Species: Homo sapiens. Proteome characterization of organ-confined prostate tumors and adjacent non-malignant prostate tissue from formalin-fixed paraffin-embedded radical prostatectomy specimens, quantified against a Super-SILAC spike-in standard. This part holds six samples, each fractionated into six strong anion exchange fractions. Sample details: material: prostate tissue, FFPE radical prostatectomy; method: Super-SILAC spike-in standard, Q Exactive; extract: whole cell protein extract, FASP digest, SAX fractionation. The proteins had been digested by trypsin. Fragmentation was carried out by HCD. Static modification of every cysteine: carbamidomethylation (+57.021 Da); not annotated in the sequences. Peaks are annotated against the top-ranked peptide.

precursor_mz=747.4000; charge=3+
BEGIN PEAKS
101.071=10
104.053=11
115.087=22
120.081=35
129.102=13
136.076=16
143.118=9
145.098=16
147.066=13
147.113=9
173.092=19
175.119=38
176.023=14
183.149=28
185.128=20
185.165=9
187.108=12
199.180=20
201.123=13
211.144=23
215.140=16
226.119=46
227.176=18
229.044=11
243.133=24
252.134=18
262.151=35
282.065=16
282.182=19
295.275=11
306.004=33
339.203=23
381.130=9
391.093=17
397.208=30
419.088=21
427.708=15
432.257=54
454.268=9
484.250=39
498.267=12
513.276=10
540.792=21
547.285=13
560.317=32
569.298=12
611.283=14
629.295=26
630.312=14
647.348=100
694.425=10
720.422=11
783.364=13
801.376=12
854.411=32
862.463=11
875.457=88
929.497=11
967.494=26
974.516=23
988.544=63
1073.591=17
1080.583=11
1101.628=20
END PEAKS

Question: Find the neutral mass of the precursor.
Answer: In daltons, 2239.178, from (m/z − 1.00728) × 3.

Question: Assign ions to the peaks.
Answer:
175.119  y1 +R
262.151  y2 +S
432.257  y4 +GL
560.317  y5 +Q
647.348  y6 +S
875.457  y8 +EV
988.544  y9 +L
1101.628  y10 +L
720.422  y13^2 +PQL
929.497  y17^2
173.092  b2 +AT
454.268  b5 +PLA
569.298  b6 +D
801.376  b8 +MT
252.134  b3-H2O
783.364  b8-H2O
145.098  a2
183.149  internal PL-CO
185.128  internal LA
187.108  internal VS
199.180  internal LL-CO
201.123  internal LS
211.144  internal PL
215.140  internal LE-CO
226.119  internal PQ
227.176  internal LL
243.133  internal LE
282.182  internal PLA
339.203  internal PQL
397.208  internal PLAD
629.295  internal PLADMT
101.071  imm Q
104.053  imm M

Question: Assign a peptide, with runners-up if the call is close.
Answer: ATPLADMTPQLLLEVSQGLSR - 0.99

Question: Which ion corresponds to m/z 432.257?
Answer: The peak at m/z 432.257 is the ion y4, which here means the last 4 residues (GLSR), charge 1+.

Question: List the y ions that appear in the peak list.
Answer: y1, y2, y4, y5, y6, y8, y9, y10, y13 and y17.

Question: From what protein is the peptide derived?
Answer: Talin rod domain-containing protein 1 (TLNRD1, Q9H1K6), residues 169 to 189.